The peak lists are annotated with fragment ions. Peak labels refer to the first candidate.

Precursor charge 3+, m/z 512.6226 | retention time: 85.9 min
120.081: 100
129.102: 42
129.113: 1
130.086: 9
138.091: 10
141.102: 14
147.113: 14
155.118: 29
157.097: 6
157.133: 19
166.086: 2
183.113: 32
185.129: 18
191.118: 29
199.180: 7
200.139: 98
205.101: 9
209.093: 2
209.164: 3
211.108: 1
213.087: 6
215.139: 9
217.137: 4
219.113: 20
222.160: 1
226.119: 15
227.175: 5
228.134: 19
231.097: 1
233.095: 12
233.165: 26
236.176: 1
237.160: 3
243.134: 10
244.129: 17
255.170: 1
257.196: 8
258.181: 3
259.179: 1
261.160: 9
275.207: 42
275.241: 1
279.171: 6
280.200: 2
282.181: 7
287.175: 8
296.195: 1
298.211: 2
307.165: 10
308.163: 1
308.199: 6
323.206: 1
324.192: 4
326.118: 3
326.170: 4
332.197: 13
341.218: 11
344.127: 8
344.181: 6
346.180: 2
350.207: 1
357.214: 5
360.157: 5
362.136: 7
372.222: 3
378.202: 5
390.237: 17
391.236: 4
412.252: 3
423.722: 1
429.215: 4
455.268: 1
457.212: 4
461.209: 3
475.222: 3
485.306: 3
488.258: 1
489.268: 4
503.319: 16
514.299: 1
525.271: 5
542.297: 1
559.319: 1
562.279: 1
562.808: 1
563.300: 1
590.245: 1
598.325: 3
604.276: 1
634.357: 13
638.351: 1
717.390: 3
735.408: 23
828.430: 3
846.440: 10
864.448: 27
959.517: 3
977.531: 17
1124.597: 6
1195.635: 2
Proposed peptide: no reliable match

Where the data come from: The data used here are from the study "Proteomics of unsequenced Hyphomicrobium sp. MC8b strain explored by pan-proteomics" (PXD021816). The sample was sourced from Hyphomicrobium sp. MC8b. The proteins underwent trypsin digestion. Instrument used: Q Exactive HF.